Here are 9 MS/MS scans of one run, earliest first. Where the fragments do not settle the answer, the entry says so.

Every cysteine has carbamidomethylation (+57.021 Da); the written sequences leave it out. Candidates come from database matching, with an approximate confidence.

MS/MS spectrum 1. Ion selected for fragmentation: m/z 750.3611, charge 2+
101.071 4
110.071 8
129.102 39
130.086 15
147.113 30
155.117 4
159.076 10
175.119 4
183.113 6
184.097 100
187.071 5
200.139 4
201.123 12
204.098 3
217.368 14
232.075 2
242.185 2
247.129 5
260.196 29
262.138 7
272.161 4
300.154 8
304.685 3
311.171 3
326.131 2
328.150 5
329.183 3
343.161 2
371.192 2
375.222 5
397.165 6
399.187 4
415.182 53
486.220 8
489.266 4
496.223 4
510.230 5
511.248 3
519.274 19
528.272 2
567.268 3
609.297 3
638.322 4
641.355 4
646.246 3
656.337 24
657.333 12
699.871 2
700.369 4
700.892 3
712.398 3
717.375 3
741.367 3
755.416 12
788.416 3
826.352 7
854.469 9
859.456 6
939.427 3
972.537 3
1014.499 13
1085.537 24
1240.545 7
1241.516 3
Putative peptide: DAK(succ)ACVVHGSDLK - 99%
Fragment ions:
m/z 110.071: imm H
m/z 129.102: y1-H2O
m/z 130.086: y1-NH3
m/z 147.113: y1
m/z 159.076: a2
m/z 187.071: b2
m/z 232.075: internal AC
m/z 242.185: y2-H2O
m/z 260.196: y2
m/z 272.161: internal AK(succ)-CO
m/z 300.154: internal AK(succ)
m/z 371.192: internal AK(succ)A
m/z 375.222: y3
m/z 397.165: b3-H2O
m/z 415.182: b3
m/z 486.220: b4
m/z 519.274: y5
m/z 638.322: y6-H2O
m/z 646.246: b5
m/z 656.337: y6
m/z 657.333: y11²⁺
m/z 741.367: p-H2O²⁺
m/z 755.416: y7
m/z 854.469: y8
m/z 1014.499: y9
m/z 1085.537: y10
m/z 1240.545: b11

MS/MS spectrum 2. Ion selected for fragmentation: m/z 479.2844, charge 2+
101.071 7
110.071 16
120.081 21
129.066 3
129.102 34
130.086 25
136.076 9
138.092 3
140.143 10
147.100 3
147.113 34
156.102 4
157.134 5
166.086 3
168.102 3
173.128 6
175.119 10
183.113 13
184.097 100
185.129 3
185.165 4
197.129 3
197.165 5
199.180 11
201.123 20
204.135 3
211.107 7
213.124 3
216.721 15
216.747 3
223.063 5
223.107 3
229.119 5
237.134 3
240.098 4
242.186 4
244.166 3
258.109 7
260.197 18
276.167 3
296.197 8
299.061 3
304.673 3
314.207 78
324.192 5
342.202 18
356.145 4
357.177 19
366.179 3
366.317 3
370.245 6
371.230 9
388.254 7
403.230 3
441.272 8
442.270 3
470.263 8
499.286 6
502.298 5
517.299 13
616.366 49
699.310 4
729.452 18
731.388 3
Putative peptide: K(succ)LVEQLK - 99%
Fragment ions:
m/z 101.071: imm Q
m/z 129.102: y1-H2O
m/z 130.086: y1-NH3
m/z 147.113: y1
m/z 201.123: a1
m/z 211.107: internal VE-H2O
m/z 229.119: internal VE
m/z 240.098: internal EQ-H2O
m/z 242.186: y2-H2O
m/z 258.109: internal EQ
m/z 260.197: y2
m/z 314.207: a2
m/z 324.192: b2-H2O
m/z 342.202: b2
m/z 357.177: internal VEQ
m/z 370.245: y3-H2O
m/z 371.230: y3-NH3
m/z 388.254: y3
m/z 441.272: b3
m/z 470.263: internal LVEQ
m/z 499.286: y4-H2O
m/z 517.299: y4
m/z 616.366: y5
m/z 729.452: y6

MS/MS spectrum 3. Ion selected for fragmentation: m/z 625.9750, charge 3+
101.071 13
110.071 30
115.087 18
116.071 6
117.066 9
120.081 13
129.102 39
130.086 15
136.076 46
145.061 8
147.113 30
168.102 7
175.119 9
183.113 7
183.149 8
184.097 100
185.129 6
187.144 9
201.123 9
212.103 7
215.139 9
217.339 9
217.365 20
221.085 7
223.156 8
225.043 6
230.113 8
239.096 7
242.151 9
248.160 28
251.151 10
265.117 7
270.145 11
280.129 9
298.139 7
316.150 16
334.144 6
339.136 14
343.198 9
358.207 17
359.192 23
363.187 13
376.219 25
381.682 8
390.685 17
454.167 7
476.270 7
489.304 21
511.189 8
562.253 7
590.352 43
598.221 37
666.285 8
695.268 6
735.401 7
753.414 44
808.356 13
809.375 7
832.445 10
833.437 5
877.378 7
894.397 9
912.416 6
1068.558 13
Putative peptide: GSDNHSPISK(succ)YTIQTK - 99%
Fragment ions:
m/z 101.071: imm Q
m/z 110.071: imm H
m/z 116.071: y2-NH3²⁺
m/z 117.066: a2
m/z 129.102: y1-H2O
m/z 130.086: y1-NH3
m/z 136.076: imm Y
m/z 145.061: b2
m/z 147.113: y1
m/z 183.113: internal IS-H2O
m/z 187.144: internal TI-CO
m/z 201.123: internal IS
m/z 212.103: internal QT-H2O
m/z 215.139: internal TI
m/z 230.113: internal QT
m/z 242.151: internal IQ
m/z 248.160: y2
m/z 265.117: internal YT
m/z 298.139: internal SK(succ)-H2O
m/z 316.150: internal SK(succ)
m/z 339.136: b7-H2O²⁺
m/z 343.198: internal TIQ
m/z 358.207: y3-H2O
m/z 359.192: y3-NH3
m/z 376.219: y3
m/z 454.167: internal SDNH
m/z 489.304: y4
m/z 511.189: b5
m/z 562.253: b10²⁺
m/z 590.352: y5
m/z 598.221: b6
m/z 695.268: b7
m/z 735.401: y6-H2O
m/z 753.414: y6
m/z 808.356: b8
m/z 877.378: b9-H2O
m/z 1068.558: y8

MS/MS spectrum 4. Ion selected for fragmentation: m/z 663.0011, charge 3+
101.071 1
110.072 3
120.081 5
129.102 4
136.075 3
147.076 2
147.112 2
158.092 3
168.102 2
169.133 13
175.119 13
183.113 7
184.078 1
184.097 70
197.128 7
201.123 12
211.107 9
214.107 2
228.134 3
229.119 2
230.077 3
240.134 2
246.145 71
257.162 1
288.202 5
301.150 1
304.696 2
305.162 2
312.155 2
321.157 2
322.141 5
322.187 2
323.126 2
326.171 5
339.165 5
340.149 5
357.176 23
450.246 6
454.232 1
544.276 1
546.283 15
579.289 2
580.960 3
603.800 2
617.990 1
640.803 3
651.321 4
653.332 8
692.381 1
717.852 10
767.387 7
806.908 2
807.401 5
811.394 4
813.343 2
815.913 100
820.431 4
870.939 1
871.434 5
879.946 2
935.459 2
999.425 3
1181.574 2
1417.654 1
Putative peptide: K(succ)QPVEVDRDQLEQFR - 99%
Fragment ions:
m/z 101.071: imm Q
m/z 120.081: imm F
m/z 158.092: y1-NH3
m/z 169.133: internal PV-CO
m/z 175.119: y1
m/z 197.128: internal PV
m/z 201.123: a1
m/z 211.107: internal VE-H2O
m/z 229.119: internal VE
m/z 305.162: y2-NH3
m/z 322.187: y2
m/z 326.171: internal PVE
m/z 339.165: b2-H2O
m/z 340.149: b2-NH3
m/z 357.176: b2
m/z 450.246: y3
m/z 454.232: b3
m/z 544.276: y13³⁺
m/z 546.283: y8²⁺
m/z 579.289: y4
m/z 603.800: y9²⁺
m/z 653.332: y10²⁺
m/z 717.852: y11²⁺
m/z 767.387: y12²⁺
m/z 806.908: y13-H2O²⁺
m/z 807.401: y13-NH3²⁺
m/z 815.913: y13²⁺
m/z 820.431: y6
m/z 870.939: y14-H2O²⁺
m/z 871.434: y14-NH3²⁺
m/z 879.946: y14²⁺
m/z 935.459: y7

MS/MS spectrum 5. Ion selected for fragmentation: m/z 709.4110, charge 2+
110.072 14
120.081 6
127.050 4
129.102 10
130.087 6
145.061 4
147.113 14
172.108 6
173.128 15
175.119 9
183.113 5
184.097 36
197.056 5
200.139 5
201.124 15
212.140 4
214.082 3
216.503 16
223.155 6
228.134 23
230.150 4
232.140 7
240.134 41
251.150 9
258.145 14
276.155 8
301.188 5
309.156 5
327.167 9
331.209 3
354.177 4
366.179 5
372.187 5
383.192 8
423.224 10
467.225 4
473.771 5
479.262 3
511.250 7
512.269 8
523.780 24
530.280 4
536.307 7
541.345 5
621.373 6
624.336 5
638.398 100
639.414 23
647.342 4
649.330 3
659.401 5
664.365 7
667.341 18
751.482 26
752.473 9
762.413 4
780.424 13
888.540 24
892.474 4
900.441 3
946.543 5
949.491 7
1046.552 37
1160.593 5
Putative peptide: SLTK(succ)HLPPLVGR - 99%
Fragment ions:
m/z 110.072: imm H
m/z 173.128: a2
m/z 175.119: y1
m/z 183.113: b2-H2O
m/z 201.124: b2
m/z 232.140: y2
m/z 331.209: y3
m/z 467.225: internal TK(succ)H
m/z 479.262: internal K(succ)HL
m/z 512.269: b4-H2O
m/z 530.280: b4
m/z 541.345: y5
m/z 621.373: y6-NH3
m/z 638.398: y6
m/z 649.330: b5-H2O
m/z 667.341: b5
m/z 751.482: y7
m/z 762.413: b6-H2O
m/z 780.424: b6
m/z 888.540: y8

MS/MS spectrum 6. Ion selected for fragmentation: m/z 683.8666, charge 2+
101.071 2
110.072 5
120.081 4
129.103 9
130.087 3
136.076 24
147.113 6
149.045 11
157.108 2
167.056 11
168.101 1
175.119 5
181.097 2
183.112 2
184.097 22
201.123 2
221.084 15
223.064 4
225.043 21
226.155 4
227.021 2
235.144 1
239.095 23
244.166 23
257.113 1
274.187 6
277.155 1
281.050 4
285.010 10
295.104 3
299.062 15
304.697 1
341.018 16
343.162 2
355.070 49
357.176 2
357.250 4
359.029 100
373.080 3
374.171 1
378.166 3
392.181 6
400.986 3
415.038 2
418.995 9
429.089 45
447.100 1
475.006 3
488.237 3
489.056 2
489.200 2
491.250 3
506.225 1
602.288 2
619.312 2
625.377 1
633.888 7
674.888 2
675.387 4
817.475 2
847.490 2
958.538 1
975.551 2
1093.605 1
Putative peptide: YK(succ)QDVYLLPK - 90%
Fragment ions:
m/z 101.071: imm Q
m/z 129.103: y1-H2O
m/z 130.087: y1-NH3
m/z 136.076: imm Y
m/z 147.113: y1
m/z 226.155: y2-H2O
m/z 244.166: y2
m/z 357.250: y3
m/z 374.171: b2-H2O
m/z 392.181: b2
m/z 847.490: y7
m/z 975.551: y8

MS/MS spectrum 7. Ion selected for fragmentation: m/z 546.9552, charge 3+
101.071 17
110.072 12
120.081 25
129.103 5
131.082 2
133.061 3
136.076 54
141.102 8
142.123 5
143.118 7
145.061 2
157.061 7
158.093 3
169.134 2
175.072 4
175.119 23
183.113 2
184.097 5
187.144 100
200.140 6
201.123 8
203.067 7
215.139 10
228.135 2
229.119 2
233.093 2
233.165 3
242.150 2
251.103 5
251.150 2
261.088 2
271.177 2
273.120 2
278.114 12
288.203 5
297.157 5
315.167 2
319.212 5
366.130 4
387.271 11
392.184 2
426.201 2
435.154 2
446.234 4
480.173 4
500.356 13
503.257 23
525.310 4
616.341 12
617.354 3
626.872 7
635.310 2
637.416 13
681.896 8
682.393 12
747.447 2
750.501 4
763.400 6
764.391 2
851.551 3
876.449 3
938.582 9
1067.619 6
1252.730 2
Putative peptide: DK(succ)YKQIFLGGVDR - 60%; or DKYK(succ)QIFLGGVDR - 40%
The site of the modification is ambiguous.
Fragment ions (first sequence):
m/z 101.071: imm Q
m/z 120.081: imm F
m/z 136.076: imm Y
m/z 158.093: y1-NH3
m/z 175.119: y1
m/z 228.135: internal LGG
m/z 273.120: y2-NH3
m/z 446.234: y4
m/z 503.257: y5
m/z 616.341: y6
m/z 635.310: b4
m/z 763.400: y7
m/z 876.449: b6

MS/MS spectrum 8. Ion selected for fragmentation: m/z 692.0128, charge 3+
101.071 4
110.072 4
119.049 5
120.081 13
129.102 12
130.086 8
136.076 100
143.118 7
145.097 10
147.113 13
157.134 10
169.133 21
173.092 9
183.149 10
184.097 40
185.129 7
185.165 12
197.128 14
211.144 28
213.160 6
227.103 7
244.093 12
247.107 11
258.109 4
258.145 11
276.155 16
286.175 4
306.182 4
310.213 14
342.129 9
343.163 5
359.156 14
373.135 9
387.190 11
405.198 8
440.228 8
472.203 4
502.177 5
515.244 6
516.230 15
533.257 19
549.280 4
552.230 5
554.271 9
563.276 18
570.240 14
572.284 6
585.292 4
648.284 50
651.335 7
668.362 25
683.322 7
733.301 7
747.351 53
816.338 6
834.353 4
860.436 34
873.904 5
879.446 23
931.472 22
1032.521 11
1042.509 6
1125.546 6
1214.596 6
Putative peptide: IPVPEDK(succ)YTALVDQEEK - 99%
Fragment ions:
m/z 101.071: imm Q
m/z 129.102: y1-H2O
m/z 130.086: y1-NH3
m/z 136.076: imm Y
m/z 145.097: internal TA-CO
m/z 147.113: y1
m/z 157.134: internal AL-CO
m/z 169.133: internal PV-CO
m/z 173.092: internal TA
m/z 183.149: a2
m/z 185.129: internal AL
m/z 185.165: internal LV-CO
m/z 197.128: internal PV
m/z 211.144: b2
m/z 213.160: internal LV
m/z 227.103: internal PE
m/z 244.093: internal DQ
m/z 258.109: internal QE
m/z 258.145: y2-H2O
m/z 276.155: y2
m/z 286.175: internal TAL
m/z 310.213: b3
m/z 342.129: internal PED
m/z 343.163: internal VDQ
m/z 373.135: internal DQE
m/z 387.190: y3-H2O
m/z 405.198: y3
m/z 440.228: b7²⁺
m/z 472.203: internal VDQE
m/z 502.177: internal DQEE
m/z 515.244: y4-H2O
m/z 516.230: y4-NH3
m/z 533.257: y4
m/z 563.276: b9-H2O²⁺
m/z 570.240: internal PEDK(succ)
m/z 572.284: b9²⁺
m/z 648.284: y5
m/z 651.335: b6
m/z 733.301: internal PEDK(succ)Y
m/z 747.351: y6
m/z 834.353: internal PEDK(succ)YT
m/z 860.436: y7
m/z 873.904: y14-H2O²⁺
m/z 879.446: b7
m/z 931.472: y8
m/z 1032.521: y9
m/z 1042.509: b8
m/z 1125.546: b9-H2O
m/z 1214.596: b10

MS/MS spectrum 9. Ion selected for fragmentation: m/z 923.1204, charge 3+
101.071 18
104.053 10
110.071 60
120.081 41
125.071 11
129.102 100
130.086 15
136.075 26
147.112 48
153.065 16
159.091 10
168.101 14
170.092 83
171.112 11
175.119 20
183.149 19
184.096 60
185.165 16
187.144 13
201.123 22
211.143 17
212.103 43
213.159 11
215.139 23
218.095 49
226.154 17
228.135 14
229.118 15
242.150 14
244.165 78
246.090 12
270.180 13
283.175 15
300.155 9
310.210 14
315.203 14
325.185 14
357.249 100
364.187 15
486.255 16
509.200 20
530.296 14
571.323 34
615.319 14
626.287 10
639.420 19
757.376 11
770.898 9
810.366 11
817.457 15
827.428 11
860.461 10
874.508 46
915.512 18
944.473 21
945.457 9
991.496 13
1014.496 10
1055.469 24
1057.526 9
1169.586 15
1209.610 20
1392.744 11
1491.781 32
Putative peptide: K(succ)NCLVKNLEAVETLGSTSTICSDK - 55%
Fragment ions:
m/z 129.102: y1-H2O
m/z 130.086: y1-NH3
m/z 147.112: y1
m/z 201.123: a1
m/z 509.200: y4
m/z 626.287: y12-H2O²⁺
m/z 810.366: y7
m/z 1014.496: b18-NH3²⁺
m/z 1055.469: y10

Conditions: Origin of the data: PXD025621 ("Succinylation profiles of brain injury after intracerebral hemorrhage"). Source organism: Mus musculus. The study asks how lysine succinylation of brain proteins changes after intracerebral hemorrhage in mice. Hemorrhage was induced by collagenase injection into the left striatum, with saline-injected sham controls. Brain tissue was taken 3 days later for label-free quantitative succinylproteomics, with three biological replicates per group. The sample: strain: C57BL/6; material: brain tissue; treatment: sham (saline injection); time: 3 days after surgery; extract: succinyllysine-enriched peptides. Digestion was done with trypsin. Spectra from Q Exactive HF, fragmentation method HCD.